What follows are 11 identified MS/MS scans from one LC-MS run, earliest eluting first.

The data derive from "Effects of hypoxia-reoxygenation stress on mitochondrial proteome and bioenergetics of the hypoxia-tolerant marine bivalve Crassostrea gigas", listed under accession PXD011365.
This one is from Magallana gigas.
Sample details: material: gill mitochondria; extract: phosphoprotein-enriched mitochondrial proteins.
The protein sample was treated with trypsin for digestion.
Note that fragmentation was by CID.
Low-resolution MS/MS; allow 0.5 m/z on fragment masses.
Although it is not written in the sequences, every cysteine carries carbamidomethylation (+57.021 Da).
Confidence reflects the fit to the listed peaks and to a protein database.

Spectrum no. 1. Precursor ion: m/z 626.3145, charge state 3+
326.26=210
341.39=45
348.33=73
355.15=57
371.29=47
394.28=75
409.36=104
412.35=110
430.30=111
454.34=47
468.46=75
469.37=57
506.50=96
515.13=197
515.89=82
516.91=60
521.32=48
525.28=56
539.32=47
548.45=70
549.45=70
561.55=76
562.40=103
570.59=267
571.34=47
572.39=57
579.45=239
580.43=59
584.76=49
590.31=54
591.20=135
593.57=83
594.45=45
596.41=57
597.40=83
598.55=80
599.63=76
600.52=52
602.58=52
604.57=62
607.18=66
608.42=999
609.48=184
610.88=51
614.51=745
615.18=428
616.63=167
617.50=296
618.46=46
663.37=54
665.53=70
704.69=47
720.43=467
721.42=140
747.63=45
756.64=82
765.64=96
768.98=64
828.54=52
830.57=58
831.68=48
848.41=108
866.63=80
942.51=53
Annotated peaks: 348.33 y3 | 548.45 y5 | 663.37 y6 | 720.43 y7 | 848.41 y8 | 468.46 y9++ | 525.28 y10++ | 768.98 y15++ | 341.39 b3 | 828.54 b8 | 942.51 b9 | 515.13 b10++ | 665.53 b13++ | 765.64 b15++ | 506.50 b10-H2O++ | 570.59 b11-H2O++ | 756.64 b15-H2O++ | 579.45 b11++ or b5-H2O | 597.40 b5 or y12++ | 721.42 y7 isotope
Likeliest peptide: KLVQQSGSNSQGDSLSNK
Confidence: 99%
PTMs: none; Formula: C75H129N25O31; Intensity explained: 30%

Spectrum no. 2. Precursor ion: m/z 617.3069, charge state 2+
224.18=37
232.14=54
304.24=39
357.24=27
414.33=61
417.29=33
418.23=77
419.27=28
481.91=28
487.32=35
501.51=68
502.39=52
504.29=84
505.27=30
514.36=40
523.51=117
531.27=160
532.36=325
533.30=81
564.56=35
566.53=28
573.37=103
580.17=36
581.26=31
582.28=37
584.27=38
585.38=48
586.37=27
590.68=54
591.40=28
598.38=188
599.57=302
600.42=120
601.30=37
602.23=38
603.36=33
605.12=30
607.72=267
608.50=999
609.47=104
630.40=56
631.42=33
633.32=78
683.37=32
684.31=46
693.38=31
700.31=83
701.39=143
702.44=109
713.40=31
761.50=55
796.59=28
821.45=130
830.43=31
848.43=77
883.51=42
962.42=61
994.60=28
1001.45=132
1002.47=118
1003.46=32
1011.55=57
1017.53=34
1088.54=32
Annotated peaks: 304.24 y2 | 417.29 y3 | 504.29 y4 | 633.32 y5 | 761.50 y6 | 848.43 y7 | 962.42 y8 | 532.36 y9++ | 487.32 y4-NH3 | 830.43 y7-H2O | 523.51 y9-H2O++ | 584.27 b6-NH3 | 713.40 b7-NH3 | 573.37 a6 | 608.50 parent-H2O++ | 505.27 y4 isotope
Likeliest peptide: GLTNSQESIER
Confidence: 99%
PTMs: none; Formula: C49H84N16O21; Intensity explained: 39%

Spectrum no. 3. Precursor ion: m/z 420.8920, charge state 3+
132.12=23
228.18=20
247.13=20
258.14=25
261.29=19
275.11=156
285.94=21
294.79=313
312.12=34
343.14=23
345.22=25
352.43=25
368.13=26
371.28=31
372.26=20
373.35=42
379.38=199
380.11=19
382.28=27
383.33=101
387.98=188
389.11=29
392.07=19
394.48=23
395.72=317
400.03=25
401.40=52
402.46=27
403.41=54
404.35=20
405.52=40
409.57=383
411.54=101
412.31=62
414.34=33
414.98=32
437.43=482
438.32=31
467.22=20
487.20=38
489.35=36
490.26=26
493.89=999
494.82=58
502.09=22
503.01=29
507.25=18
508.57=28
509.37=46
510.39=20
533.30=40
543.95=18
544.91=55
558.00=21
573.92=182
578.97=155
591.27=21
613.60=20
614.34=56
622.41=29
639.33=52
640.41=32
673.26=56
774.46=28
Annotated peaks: 345.22 y3 | 294.79 y5++ | 774.46 y7 | 437.43 y8++ | 493.89 y9++ | 573.92 y10++ | 383.33 y10+++ | 275.11 b2 | 487.20 b4 | 673.26 b6 | 247.13 a2 | 387.98 y7++ or b3
Likeliest peptide: NCLVADDKVVK
Confidence: 99%
PTMs: only the fixed ones; Formula: C53H93N15O18S; Intensity explained: 50%

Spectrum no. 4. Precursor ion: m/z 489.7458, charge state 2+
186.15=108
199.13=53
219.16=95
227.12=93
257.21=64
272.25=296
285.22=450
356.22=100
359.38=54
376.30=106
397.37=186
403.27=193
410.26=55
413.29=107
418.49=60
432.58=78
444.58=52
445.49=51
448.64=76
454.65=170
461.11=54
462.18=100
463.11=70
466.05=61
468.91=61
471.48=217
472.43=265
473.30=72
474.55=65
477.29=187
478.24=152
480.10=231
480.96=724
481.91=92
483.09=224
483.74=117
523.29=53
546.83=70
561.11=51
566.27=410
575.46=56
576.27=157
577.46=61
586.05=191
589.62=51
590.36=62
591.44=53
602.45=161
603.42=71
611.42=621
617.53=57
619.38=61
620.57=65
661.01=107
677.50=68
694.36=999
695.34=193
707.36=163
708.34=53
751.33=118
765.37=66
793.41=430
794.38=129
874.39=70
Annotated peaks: 272.25 y2 | 403.27 y3 | 566.27 y4 | 694.36 y5 | 793.41 y6 | 397.37 y6++ | 186.15 b2 | 285.22 b3 | 413.29 b4 | 576.27 b5 | 707.36 b6 | 257.21 a3 | 480.96 parent-H2O++ | 577.46 b5 isotope | 695.34 y5 isotope | 708.34 b6 isotope | 794.38 y6 isotope
Likeliest peptide: NAVQYMPR
Confidence: 99%
PTMs: none; Formula: C42H67N13O12S; Intensity explained: 48%

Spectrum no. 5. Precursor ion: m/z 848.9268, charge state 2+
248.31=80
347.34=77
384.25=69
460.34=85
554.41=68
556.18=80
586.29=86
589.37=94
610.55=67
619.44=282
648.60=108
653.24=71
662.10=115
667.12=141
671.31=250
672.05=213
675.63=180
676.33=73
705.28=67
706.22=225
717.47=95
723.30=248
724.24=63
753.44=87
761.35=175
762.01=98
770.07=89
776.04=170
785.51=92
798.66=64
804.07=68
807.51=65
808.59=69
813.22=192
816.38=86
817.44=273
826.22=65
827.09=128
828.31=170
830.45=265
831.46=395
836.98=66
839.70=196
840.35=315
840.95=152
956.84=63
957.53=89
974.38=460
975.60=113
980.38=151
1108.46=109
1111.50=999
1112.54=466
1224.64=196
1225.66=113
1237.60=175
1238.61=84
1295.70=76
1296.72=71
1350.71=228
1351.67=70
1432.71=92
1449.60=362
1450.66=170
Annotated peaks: 248.31 y2 | 347.34 y3 | 460.34 y4 | 589.37 y5 | 717.47 y6 | 974.38 y8 | 1111.50 y9 | 556.18 y9++ | 1224.64 y10 | 1295.70 y11 | 648.60 y11++ | 770.07 y13++ | 798.66 y14++ | 586.29 b6 | 723.30 b7 | 980.38 b9 | 1108.46 b10 | 1237.60 b11 | 619.44 b11++ | 1350.71 b12 | 1449.60 b13 | 776.04 b14++ | 828.31 y7-H2O | 957.53 y8-NH3 | 384.25 b4-H2O | 705.28 b7-H2O | 706.22 b7-NH3 | 1432.71 b13-NH3 | 840.35 parent-H2O++ | 724.24 b7 isotope | 1112.54 y9 isotope | 1225.66 y10 isotope | 1238.61 b11 isotope | 1296.72 y11 isotope | 1351.67 b12 isotope | 1450.66 b13 isotope
Likeliest peptide: TGQDAIHQEQELVTK
Confidence: 99%
PTMs: none; Formula: C71H117N21O27; Intensity explained: 63%

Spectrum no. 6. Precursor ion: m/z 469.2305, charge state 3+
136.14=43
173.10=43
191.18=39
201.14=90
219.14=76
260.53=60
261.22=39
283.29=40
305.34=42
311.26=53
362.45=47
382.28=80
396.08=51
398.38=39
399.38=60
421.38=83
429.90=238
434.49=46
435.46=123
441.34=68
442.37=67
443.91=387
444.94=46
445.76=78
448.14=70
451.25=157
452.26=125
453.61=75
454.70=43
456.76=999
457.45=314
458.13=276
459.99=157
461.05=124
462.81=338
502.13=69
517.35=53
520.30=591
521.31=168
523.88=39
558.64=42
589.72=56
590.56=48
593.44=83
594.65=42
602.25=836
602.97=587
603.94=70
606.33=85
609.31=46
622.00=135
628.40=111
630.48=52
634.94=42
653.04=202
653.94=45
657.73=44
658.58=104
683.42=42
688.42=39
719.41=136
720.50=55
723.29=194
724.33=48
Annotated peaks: 520.30 y4 | 683.42 y5 | 399.38 y6++ | 382.28 b3 | 609.31 b5 | 723.29 b6 | 443.91 b7++ | 136.14 imm. Y | 521.31 y4 isotope | 724.33 b6 isotope
Likeliest peptide: M[Oxidation]FSLNNYPYIK
Confidence: 85%
PTMs: oxidation on M1; Formula: C66H96N14O18S; Intensity explained: 19%

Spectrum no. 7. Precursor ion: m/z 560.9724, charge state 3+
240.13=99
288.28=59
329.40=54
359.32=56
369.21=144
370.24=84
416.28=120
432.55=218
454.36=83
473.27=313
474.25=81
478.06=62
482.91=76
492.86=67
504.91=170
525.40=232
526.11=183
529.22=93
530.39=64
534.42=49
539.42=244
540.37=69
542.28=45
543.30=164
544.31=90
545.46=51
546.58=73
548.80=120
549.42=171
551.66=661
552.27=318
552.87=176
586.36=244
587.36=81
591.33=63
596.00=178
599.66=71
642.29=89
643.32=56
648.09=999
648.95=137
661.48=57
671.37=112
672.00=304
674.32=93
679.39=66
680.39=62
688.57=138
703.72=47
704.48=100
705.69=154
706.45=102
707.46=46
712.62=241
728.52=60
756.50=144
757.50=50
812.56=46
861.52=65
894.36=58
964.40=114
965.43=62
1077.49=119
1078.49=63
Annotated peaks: 288.28 y2 | 359.32 y3 | 473.27 y4 | 586.36 y5 | 756.50 y7 | 492.86 y9++ | 599.66 y11++ | 648.09 y12++ | 432.55 y12+++ | 712.62 y13++ | 240.13 b2-H2O | 369.21 b3-H2O | 679.39 b6-H2O | 454.36 b8-H2O++ | 964.40 b9-H2O | 1077.49 b10-H2O | 539.42 b10-H2O++ | 596.00 b11-H2O++ | 688.57 b13-H2O++ | 474.25 y4 isotope | 587.36 y5 isotope | 757.50 y7 isotope | 1078.49 b10-H2O isotope
Likeliest peptide: EQEPGRVEGLLNALR
Confidence: 99%
PTMs: none; Formula: C71H121N23O24; Intensity explained: 44%

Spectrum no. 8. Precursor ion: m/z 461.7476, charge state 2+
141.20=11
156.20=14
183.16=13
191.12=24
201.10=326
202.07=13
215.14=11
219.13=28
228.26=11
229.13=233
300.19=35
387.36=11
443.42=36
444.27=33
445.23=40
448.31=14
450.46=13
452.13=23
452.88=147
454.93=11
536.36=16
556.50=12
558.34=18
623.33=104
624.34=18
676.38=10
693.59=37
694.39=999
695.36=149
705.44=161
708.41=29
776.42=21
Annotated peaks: 623.33 y5 | 694.39 y6 | 229.13 b2 | 300.19 b3 | 776.42 b7 | 201.10 a2 | 452.88 parent-H2O++ | 624.34 y5 isotope | 695.36 y6 isotope
Likeliest peptide: DIASFLEK
Confidence: 99%
PTMs: none; Formula: C42H67N9O14; Intensity explained: 77%

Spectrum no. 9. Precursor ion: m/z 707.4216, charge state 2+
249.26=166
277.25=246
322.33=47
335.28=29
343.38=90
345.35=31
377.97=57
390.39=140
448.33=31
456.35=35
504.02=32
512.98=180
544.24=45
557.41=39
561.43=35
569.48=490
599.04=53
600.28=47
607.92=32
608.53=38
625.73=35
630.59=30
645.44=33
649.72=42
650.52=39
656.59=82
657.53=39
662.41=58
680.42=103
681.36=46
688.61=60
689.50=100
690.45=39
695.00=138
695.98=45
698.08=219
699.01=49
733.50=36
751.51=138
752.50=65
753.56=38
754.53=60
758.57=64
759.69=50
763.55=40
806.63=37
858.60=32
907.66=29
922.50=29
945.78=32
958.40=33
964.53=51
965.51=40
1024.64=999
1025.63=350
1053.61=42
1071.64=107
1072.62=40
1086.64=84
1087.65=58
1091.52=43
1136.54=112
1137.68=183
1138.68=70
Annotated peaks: 343.38 y3 | 456.35 y4 | 557.41 y5 | 656.59 y6 | 1024.64 y10 | 512.98 y10++ | 1137.68 y11 | 569.48 y11++ | 277.25 b2 | 390.39 b3 | 758.57 b7 | 1071.64 b10 | 249.26 a2 | 657.53 y6 isotope | 1025.63 y10 isotope | 1072.62 b10 isotope | 1138.68 y11 isotope
Likeliest peptide: YLLPDGVVTIPVK
Confidence: 99%
PTMs: none; Formula: C68H112N14O18; Intensity explained: 56%

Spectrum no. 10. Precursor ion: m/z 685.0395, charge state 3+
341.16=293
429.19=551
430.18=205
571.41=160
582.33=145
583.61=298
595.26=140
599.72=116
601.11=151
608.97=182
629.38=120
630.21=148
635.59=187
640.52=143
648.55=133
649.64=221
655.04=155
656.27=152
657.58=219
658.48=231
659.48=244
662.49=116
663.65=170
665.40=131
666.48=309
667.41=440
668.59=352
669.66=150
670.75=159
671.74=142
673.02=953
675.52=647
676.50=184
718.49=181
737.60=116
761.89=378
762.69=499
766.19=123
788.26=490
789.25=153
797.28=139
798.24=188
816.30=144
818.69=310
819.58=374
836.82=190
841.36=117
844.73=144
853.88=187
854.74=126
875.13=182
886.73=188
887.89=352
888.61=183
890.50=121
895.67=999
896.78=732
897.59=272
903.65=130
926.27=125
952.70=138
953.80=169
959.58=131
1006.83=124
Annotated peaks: 718.49 y6 | 819.58 y7 | 890.50 y8 | 582.33 b11++ | 797.28 y15++ or b15++ | 853.88 b16++ or y16++
Likeliest peptide: FLSLTDKSALSATEELSIK
Confidence: 90%
PTMs: none; Formula: C91H153N21O32; Intensity explained: 7%

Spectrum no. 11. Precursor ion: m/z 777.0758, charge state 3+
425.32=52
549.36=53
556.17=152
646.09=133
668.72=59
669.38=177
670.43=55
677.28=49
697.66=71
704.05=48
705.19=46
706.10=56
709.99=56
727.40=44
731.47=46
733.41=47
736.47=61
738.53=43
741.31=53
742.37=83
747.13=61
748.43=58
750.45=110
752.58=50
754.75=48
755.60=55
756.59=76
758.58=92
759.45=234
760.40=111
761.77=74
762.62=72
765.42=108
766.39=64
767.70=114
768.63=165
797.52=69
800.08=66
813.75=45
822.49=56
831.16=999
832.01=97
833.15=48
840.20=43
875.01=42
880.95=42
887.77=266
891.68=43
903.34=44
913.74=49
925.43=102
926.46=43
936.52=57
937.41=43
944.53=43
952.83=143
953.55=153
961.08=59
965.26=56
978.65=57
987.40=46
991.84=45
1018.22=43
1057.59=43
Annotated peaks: 925.43 y9 | 831.16 y16++ | 887.77 y17++ | 952.83 y18++ | 556.17 b5 | 669.38 b6 | 936.52 b9 | 670.43 b6 isotope | 926.46 y9 isotope | 937.41 b9 isotope
Likeliest peptide: [Gln->pyro-Glu]-QIAEMLPGILNQLGAESFSSLK
Confidence: 90%
PTMs: cyclisation to pyroglutamate on the N-terminus; Formula: C104H169N25O33S; Intensity explained: 36%